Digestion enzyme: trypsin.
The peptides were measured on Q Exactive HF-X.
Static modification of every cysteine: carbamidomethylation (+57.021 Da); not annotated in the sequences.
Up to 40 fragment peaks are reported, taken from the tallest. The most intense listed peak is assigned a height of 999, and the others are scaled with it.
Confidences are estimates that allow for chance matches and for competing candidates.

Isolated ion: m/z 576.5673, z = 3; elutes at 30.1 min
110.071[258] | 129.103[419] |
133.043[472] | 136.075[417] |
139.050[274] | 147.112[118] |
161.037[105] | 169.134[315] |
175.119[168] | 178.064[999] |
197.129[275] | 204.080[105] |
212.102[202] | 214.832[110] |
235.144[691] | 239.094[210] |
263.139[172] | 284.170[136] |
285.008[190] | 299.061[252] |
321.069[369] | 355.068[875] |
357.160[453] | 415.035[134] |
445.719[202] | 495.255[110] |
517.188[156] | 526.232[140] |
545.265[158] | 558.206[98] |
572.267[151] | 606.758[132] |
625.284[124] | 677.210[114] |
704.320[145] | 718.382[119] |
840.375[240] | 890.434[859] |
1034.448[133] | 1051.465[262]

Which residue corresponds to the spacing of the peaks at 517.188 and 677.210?
A gap of 160.022 fits cysteine (C) with carbamidomethylation, residue mass 160.031.

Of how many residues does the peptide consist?
Residue count: 14.

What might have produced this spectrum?
CCPVCPNGPNCQHK
Posterior probability: 99%

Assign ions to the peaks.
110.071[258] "imm(H)" | 129.103[419] "y1-H2O" |
133.043[472] "a1" | 136.075[417] "none" |
139.050[274] "none" | 147.112[118] "y1" |
161.037[105] "none" | 169.134[315] "none" |
175.119[168] "none" | 178.064[999] "none" |
197.129[275] "none" | 204.080[105] "none" |
212.102[202] "none" | 214.832[110] "none" |
235.144[691] "none" | 239.094[210] "none" |
263.139[172] "none" | 284.170[136] "y2" |
285.008[190] "none" | 299.061[252] "none" |
321.069[369] "b2" | 355.068[875] "none" |
357.160[453] "internal CPV" | 415.035[134] "none" |
445.719[202] "none" | 495.255[110] "none" |
517.188[156] "b4" | 526.232[140] "y9^2" |
545.265[158] "none" | 558.206[98] "none" |
572.267[151] "y4" | 606.758[132] "none" |
625.284[124] "none" | 677.210[114] "b5" |
704.320[145] "y12^2" | 718.382[119] "none" |
840.375[240] "y7" | 890.434[859] "none" |
1034.448[133] "y9-NH3" | 1051.465[262] "y9"

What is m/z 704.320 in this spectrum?
m/z 704.320, ion y12^2, the last 12 residues (PVCPNGPNCQHK), charge 2+.